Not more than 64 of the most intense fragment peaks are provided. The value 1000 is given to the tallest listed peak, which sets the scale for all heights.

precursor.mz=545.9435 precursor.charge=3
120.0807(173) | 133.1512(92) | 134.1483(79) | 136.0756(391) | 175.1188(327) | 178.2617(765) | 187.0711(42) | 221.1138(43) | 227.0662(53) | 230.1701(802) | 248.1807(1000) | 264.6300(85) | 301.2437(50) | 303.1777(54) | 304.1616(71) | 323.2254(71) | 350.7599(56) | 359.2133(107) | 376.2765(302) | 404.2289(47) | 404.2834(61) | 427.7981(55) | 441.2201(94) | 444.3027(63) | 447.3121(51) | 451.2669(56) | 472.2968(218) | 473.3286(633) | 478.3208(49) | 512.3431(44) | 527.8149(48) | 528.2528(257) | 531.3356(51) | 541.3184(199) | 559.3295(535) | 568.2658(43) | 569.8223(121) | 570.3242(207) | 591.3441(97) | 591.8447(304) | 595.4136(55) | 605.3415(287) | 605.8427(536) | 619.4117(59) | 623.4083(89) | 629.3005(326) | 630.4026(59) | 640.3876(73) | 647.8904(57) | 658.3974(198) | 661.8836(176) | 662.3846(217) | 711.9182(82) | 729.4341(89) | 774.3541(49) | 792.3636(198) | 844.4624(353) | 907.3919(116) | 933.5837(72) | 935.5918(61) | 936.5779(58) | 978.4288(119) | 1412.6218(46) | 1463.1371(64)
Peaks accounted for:
y1 +R 175.1188
y2 +E 304.1616
y3 +H 441.2201
y3++ 221.1138
y4 +S 528.2528
y4++ 264.6300
y5 +T 629.3005
y6 +Y 792.3636
y7 +D 907.3919
y8 +A 978.4288
b1 +(tmt)-E 359.2133
b2 +I 472.2968
b3 +S 559.3295
b4 +V 658.3974
b5 +A 729.4341
b6 +D 844.4624
y6-H2O 774.3541
b3-H2O 541.3184
b4-H2O 640.3876
a2 444.3027
a3 531.3356
a4 630.4026
Y immonium 136.0756
cleaved tag 230.1701
Proposed sequence: (tmt)-EISVADYTSHER (very high, 99%)
PTMs: a TMT 6/10/11-plex tag on the N-terminus
Chemical formula: C67[13C]4H111N18[15N]O25
Calculated monoisotopic mass: 1634.8103 Da
Precursor mass error: -1.0 ppm
Explained intensity: 43%
Backbone bonds with an ion: 11 of 11
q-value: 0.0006
Protein's organism: Cricetulus griseus

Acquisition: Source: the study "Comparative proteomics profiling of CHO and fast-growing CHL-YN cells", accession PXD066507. Sampled organism(s): Cricetulus griseus. Recorded for this sample: tmt channels: CHO-K1-IgG cells, CHL-YN-IgG cells, lung tissue (triplicates); fraction: 23. Digest: trypsin. The fragmentation method was HCD, and the measurements were made on Orbitrap Fusion Lumos.